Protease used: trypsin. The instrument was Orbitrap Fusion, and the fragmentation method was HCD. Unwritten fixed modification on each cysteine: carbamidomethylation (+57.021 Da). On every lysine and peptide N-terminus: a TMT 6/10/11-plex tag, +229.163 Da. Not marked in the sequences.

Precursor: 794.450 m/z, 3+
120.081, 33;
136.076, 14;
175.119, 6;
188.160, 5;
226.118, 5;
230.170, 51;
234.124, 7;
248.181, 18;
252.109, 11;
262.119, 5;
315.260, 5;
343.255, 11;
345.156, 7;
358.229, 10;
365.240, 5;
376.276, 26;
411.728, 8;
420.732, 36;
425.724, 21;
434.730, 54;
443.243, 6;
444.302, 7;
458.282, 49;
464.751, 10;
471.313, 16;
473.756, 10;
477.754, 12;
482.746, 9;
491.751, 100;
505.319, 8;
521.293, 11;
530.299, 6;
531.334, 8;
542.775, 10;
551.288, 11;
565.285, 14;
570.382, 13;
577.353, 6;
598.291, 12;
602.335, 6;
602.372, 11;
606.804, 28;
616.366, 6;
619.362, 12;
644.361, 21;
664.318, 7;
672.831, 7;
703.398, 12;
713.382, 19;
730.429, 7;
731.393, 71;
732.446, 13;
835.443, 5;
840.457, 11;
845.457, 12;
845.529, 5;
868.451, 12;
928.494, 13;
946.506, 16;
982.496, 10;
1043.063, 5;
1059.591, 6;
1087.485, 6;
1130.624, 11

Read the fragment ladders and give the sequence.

From precursor m/z 794.450 and charge 3+, the neutral mass comes to 2380.328 Da.

y series from the C-terminal end, starting value H2O + H+ (19.018):
y1 376.276: +357.258 = K(+229.16)
y2 505.319: +129.043 = E
y3 619.362: +114.043 = N
y4 732.446: +113.084 = L/I
y5 845.529: +113.083 = L/I
Final y -> MH+: 1535.81 = residues left unassigned

Reading the b ions from the N-terminus, with a proton (1.007) as the start:
b2 444.302: +443.295 = a gap that could be L/I + T, after taking off the terminal +229.16
b3 531.334: +87.032 = S
b4 602.372: +71.038 = A
b5 730.429: +128.057 = Q
b6 845.457: +115.028 = D
b7 946.506: +101.049 = T
b8 1059.591: +113.085 = L/I
b9 1130.624: +71.033 = A

Given the precursor mass, the b ion at 1130.624 and the y ion at 845.529 break bonds that are 406.19 apart: residues left unassigned

Together the steps give [443.295]SAQDTLA[406.19]LLNEK, with each open stretch written as its mass. L stands for leucine or isoleucine, which have the same mass.

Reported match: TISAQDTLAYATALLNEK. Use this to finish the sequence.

443.295 Da is [+229.1629]-TI, whose residues add up to 443.295.
406.19 Da is YATA, whose residues add up to 406.185.
The peptide's calculated mass is 2380.326 Da.

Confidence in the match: 99%
Peak assignments:
intact tag	230.170
y1	376.276
b7	946.506
imm(Y)	136.076
b7-H2O	928.494
y4	732.446
b6	845.457
y3	619.362
b4	602.372
b9	1130.624
b3	531.334
y2	505.319
b5	730.429
b2	444.302
b8	1059.591
y3-NH3	602.335
y5	845.529